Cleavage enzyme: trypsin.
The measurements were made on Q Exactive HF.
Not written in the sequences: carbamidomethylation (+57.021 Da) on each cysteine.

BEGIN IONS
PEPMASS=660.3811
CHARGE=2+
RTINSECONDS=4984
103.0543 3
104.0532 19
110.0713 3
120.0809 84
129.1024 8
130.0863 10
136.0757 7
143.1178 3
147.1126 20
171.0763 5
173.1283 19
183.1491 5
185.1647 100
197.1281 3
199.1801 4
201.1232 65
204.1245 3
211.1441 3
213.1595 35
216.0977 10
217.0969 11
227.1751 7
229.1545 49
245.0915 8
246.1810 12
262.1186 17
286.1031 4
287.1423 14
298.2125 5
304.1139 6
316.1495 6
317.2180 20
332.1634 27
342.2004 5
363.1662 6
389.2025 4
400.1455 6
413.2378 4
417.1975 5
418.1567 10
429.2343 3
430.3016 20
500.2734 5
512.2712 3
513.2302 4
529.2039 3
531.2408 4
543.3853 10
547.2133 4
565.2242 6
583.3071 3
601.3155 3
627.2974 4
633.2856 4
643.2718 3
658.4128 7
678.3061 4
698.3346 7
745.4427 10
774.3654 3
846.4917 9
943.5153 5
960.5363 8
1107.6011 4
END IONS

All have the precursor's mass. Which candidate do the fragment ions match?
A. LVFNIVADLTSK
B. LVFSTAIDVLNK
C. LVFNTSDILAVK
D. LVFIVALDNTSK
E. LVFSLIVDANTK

C.

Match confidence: 99%
Labelled peaks:
* 185.1647 = a2
* 120.0809 = F immonium
* 229.1545 = y2-NH3
* 213.1595 = b2
* 147.1126 = y1
* 430.3016 = y4
* 317.2180 = y3
* 262.1186 = FN internal
* 246.1810 = y2
* 543.3853 = y5
* 130.0863 = y1-NH3
* 418.1567 = NTSD internal
* 216.0977 = NT internal
* 745.4427 = y7
* 846.4917 = y8
* 129.1024 = y1-H2O
* 960.5363 = y9
* 658.4128 = y6
* 227.1751 = IL internal
* 304.1139 = TSD internal
* 363.1662 = FNT internal
* 316.1495 = SDI internal
* 342.2004 = DIL internal
* 298.2125 = ILA internal
* 943.5153 = y9-NH3
* 417.1975 = TSDI internal
* 1107.6011 = y10
* 286.1031 = TSD-H2O internal
* 413.2378 = DILA internal
* 199.1801 = IL-CO internal
* 429.2343 = SDIL internal